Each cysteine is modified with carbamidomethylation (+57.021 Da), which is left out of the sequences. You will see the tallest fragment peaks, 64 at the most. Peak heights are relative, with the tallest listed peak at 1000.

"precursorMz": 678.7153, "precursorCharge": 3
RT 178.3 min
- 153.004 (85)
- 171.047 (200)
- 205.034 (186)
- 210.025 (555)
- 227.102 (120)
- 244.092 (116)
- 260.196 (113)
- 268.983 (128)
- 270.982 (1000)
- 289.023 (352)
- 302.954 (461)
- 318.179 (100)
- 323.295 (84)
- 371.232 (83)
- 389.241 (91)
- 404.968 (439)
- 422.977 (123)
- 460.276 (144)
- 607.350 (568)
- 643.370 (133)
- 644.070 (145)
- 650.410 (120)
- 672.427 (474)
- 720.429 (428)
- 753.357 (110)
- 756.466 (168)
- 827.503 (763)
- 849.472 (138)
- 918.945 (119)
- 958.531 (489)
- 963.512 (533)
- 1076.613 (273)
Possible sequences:
- KVNTLSLAMINELFAELK	confident, 99%
Modified residues: none
Theoretical neutral mass: 2033.1231 Da
Intensity explained: 46%
Bonds covered: 11 of 17
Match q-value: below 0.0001
Taxon: Caenorhabditis elegans
Observed mass: 2033.124 Da
Order taken from the database: K1-S6, L17-K18
Marked peaks: 244.092 = NE internal | 260.196 = y2 | 371.232 = y3-H2O | 389.241 = y3 | 460.276 = y4 | 607.350 = y5 | 643.370 = b6 | 720.429 = y6 | 756.466 = b7 | 827.503 = b8 | 849.472 = y7 | 958.531 = b9 | 963.512 = y8 | 1076.613 = y9

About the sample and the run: The sample was taken from Caenorhabditis elegans. Experimental condition: material: whole worms; extract: tryptic digest of worm lysate. Proteins were subjected to digestion with trypsin. The mass spectrometer was Q Exactive.